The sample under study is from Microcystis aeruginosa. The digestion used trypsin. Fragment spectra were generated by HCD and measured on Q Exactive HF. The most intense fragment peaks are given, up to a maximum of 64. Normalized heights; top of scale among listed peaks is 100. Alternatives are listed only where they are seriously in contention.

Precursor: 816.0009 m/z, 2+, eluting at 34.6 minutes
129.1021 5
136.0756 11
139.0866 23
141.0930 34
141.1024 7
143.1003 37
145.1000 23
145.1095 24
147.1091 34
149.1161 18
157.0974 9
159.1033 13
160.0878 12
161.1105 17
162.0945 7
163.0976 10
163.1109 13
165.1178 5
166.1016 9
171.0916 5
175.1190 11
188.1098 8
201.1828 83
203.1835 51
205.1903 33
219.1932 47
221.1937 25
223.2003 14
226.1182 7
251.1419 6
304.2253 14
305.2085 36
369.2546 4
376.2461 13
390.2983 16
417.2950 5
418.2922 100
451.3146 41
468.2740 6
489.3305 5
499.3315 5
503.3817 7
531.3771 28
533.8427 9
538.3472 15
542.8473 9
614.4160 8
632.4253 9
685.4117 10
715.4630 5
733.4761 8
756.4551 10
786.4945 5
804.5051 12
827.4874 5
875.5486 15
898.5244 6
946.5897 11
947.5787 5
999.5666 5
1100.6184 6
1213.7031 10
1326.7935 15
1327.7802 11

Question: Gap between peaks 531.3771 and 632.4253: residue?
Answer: A gap of 101.0482 fits threonine (T), residue mass 101.0477.

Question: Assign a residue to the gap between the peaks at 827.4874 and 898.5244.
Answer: The peaks are 71.0370 apart, matching alanine (A) with residue mass 71.0371.

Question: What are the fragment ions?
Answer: 305.2085 (tag ion), 390.2983 (a(1)), 418.2922 (b(1)), 451.3146 (y(1)), 503.3817 (a(2)), 531.3771 (b(2)), 538.3472 (y(2)), 614.4160 (b(3)-H2O), 632.4253 (b(3)), 685.4117 (y(3)), 715.4630 (b(4)-H2O), 733.4761 (b(4)), 756.4551 (y(4)), 786.4945 (b(5)-H2O), 804.5051 (b(5)), 827.4874 (y(5)), 875.5486 (b(6)), 898.5244 (y(6)), 946.5897 (b(7)), 999.5666 (y(7)), 1100.6184 (y(8)), 1213.7031 (y(9))

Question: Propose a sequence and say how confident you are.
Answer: (+304.21)-LLTTAAAFSK(+304.21)
How sure: very strong

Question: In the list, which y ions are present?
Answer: y1, y2, y3, y4, y5, y6, y7, y8 and y9.

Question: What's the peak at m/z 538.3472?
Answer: What appears at m/z 538.3472 is y(2), namely the last 2 residues (SK), charge 1+.

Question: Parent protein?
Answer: D-alanyl-D-alanine carboxypeptidase/D-alanyl-D-alanine-endopeptidase (dacB, B0JUK1), residues 95 to 104.

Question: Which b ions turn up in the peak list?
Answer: b1, b2, b3, b4, b5, b6 and b7.